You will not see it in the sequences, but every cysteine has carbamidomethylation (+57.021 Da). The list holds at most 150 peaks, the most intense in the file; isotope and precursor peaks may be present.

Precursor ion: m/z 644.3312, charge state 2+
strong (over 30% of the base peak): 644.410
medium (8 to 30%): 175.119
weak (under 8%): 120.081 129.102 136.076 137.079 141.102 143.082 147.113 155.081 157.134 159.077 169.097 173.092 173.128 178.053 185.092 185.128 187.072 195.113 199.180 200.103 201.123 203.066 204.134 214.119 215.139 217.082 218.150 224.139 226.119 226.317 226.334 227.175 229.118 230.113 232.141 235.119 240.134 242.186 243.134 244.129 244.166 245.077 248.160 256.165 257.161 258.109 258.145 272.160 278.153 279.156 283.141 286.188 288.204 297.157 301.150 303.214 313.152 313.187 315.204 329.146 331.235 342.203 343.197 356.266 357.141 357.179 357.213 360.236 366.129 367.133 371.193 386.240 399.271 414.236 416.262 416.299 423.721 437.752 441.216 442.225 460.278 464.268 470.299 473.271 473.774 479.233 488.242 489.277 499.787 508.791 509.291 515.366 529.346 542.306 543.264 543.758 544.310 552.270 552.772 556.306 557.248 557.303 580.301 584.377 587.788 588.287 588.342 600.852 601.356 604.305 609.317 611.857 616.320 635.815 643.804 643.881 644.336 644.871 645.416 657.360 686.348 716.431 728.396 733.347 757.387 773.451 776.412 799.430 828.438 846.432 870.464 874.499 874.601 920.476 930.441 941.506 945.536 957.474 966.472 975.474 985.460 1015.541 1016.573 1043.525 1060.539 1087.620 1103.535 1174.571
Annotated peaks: [(175.119, "y1"), (846.432, "y7"), (975.474, "y8"), (543.758, "y9-NH3++"), (733.347, "y6"), (543.264, "y9-H2O++"), (157.134, "a2"), (604.305, "y5"), (1103.535, "y9"), (185.128, "b2"), (489.277, "y4"), (442.225, "b4"), (313.187, "b3"), (587.788, "y10++"), (360.236, "y3"), (1174.571, "y10"), (588.287, "y10++ M+1"), (232.141, "y2"), (552.270, "y9++"), (329.146, "internal-AQE"), (552.772, "y9++ M+1"), (371.193, "internal-QEL"), (423.721, "y7++"), (635.815, "p-NH3++"), (488.242, "y8++"), (479.233, "y8-H2O++")]
Suggested sequence: LAQELEDEKGR 99%
Mods: none | Elemental formula: C53H90N16O21 | Precursor mass error: +0.9 ppm | Matched intensity: 18% | Protein match: Phosphoacetylglucosamine mutase (Pgm3, A6I1U8) | Position in protein: 390-400 | Measured neutral mass: 1286.648 Da | Stretches of unproven order: none
Likely also present: SLAAATGKQELAK, 2+, precursor 644.37. Ions: y1 147.113, b2 201.123, y2 218.150, b3 272.160, y3 331.235, b4 343.197, b5 414.236, y4 460.278, y6 716.431, y7 773.451, y8 874.499, y9 945.536, y10 1016.573

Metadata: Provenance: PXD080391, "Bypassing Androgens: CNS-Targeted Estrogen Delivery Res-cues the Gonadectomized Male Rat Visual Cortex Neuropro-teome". Taxon: Rattus norvegicus. For digestion, trypsin was used. Spectra were acquired on Orbitrap Exploris 480.